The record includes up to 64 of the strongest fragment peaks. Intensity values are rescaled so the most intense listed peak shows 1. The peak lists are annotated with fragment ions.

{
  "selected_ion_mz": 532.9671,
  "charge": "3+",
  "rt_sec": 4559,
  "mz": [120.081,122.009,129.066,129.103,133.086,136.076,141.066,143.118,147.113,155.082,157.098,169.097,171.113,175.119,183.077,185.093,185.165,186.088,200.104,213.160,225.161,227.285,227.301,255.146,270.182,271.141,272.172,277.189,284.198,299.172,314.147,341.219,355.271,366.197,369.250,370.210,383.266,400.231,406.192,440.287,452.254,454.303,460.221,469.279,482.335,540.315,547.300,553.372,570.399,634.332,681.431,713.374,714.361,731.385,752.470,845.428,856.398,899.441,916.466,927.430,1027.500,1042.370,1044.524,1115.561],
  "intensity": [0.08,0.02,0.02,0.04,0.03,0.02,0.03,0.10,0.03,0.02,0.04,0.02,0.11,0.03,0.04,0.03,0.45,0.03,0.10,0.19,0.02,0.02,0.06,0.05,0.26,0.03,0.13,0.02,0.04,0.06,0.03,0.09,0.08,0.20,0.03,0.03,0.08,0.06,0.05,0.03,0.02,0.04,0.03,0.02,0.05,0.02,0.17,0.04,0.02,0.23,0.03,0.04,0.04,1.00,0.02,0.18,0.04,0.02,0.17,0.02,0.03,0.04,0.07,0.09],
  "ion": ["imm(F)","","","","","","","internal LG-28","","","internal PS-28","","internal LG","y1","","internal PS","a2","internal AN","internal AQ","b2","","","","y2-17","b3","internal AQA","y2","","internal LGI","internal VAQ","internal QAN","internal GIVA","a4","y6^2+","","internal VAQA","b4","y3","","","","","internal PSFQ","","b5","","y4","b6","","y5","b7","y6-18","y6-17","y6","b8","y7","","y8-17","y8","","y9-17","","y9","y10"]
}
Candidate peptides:
1. VLGIVAQANPSFQPR, firm
Chemical formula: C72H117N21O20
Calculated mass: 1595.8784 Da
Explained intensity: 86%
Backbone bonds with an ion: 13 of 14
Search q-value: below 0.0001
Observed mass: 1595.879 Da
Residues the ladder does not order: V1-L2

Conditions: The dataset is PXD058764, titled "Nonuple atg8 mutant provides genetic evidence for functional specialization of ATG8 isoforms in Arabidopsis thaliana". This one is from Arabidopsis thaliana. The sample: strain: Col-0; material: seedlings, 7-day-old; extract: streptavidin pull-down of biotinylated proteins, on-bead trypsin digest. Proteins were digested with trypsin. Precursors were fragmented using HCD; instrument: Orbitrap Exploris 480.